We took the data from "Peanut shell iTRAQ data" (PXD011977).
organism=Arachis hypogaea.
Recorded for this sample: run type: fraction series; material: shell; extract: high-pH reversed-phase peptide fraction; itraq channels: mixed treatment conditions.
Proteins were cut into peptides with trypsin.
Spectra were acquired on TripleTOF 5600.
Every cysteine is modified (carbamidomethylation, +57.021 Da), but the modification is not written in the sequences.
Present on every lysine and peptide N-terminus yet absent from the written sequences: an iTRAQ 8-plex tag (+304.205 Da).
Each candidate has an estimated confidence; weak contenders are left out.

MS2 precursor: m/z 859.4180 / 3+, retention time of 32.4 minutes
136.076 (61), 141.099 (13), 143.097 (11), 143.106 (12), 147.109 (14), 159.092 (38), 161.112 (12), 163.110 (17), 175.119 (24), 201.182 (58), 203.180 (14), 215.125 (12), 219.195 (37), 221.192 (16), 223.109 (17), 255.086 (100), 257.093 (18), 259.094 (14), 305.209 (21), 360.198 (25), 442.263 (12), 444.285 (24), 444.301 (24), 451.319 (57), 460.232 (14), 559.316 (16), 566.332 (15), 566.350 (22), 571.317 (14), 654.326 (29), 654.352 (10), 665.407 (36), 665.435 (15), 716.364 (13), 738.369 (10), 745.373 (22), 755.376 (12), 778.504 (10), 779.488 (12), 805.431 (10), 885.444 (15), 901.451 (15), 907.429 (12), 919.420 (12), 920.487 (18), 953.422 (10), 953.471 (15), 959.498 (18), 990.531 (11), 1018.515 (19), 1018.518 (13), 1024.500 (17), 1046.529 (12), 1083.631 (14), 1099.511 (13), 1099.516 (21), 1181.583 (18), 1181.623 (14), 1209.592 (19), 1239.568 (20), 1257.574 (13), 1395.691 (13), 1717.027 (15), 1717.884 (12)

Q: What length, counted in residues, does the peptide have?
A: It has 19 residues.

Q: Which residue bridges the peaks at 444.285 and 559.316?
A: The two peaks differ by 115.031; this matches asparagine (N) with deamidation, residue mass 115.027.

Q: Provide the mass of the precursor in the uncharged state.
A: 2575.232 Da = 3 × (m/z − 1.00728).

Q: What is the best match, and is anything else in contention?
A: HEFSNVYWYSVDADN[Deamidated]GVIR
Probability: 98%
Alternatives: none close

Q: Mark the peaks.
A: y1 175.119 | y4 444.285 | y5 559.316 | y7 745.373 | y10 1046.529 | y11 1209.592 | b1 442.263 | b2 571.317 | b5^2+ 460.232 | b6 1018.518 | b7 1181.583 | b5-H2O 901.451 | b12-H2O^2+ 907.429 | a6 990.531 | imm. Y 136.076 | imm. W 159.092 | intact tag 305.209

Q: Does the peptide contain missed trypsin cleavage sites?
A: No missed sites.

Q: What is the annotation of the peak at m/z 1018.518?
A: The ion b6 accounts for m/z 1018.518: the first 6 residues (HEFSNV), charge 1+.

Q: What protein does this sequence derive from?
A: ER membrane protein complex subunit 1 (Ahy_A10g048168, A0A445B4I2), residues 623 to 641 (other genes whose proteins hold it: 1).